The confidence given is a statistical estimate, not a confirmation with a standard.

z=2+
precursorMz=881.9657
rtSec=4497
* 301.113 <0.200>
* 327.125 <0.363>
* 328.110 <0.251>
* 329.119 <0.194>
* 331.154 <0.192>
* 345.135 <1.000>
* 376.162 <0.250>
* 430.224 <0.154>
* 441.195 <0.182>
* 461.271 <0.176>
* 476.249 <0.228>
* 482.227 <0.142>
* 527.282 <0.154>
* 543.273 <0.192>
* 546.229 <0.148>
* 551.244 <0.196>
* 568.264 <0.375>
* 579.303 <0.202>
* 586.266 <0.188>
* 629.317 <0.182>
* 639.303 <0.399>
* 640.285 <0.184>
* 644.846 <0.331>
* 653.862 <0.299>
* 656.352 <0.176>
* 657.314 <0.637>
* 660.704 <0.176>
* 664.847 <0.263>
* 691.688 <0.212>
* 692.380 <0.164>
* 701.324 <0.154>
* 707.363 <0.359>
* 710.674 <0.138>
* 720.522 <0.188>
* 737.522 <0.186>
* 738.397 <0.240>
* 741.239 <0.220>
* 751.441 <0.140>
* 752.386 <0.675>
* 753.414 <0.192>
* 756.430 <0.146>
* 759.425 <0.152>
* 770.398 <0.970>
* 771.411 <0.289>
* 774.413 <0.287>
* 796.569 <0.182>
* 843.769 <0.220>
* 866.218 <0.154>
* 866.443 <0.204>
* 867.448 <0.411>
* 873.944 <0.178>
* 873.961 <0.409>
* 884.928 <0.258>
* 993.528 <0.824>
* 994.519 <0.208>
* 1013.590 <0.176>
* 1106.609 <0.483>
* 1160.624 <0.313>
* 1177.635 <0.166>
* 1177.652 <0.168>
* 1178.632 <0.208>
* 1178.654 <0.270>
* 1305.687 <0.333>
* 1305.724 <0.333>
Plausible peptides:
* NTELQALLQQYLNSK [0.99]
Modifications: none | Error: -5.3 ppm | Cleavages seen: 8 of 14 | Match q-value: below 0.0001 | Precursor neutral mass: 1761.917 Da | Order taken from the database: N1-T2, L8-Q9, Q10-Y11, L12-K15
Fragment ions:
b3 345.135
b7 770.398
y8 993.528
y6 752.386
b6 657.314
y9 1106.609
b6-18 639.303
b5-18 568.264
b3-18 327.125
y11 1305.724
y11-17(2+) 644.846
y10-17 1160.624
y13(2+) 774.413
b3-17 328.110
b9-17 994.519
b8-17 866.443
y3-17 331.154
b6-17 640.285
b4-17 441.195
a6 629.317
y4 461.271
y10 1177.652

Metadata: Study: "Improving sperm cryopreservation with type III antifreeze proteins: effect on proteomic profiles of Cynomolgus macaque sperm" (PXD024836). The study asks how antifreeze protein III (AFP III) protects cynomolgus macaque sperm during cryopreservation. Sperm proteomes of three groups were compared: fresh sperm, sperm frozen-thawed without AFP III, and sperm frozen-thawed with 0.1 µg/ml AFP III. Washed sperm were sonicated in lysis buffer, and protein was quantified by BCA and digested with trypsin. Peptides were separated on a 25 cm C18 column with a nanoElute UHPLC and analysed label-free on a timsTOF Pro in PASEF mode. Experimental condition: organism: Macaca fascicularis; material: sperm. Digestion of the proteins employed trypsin. Instrument | timsTOF Pro.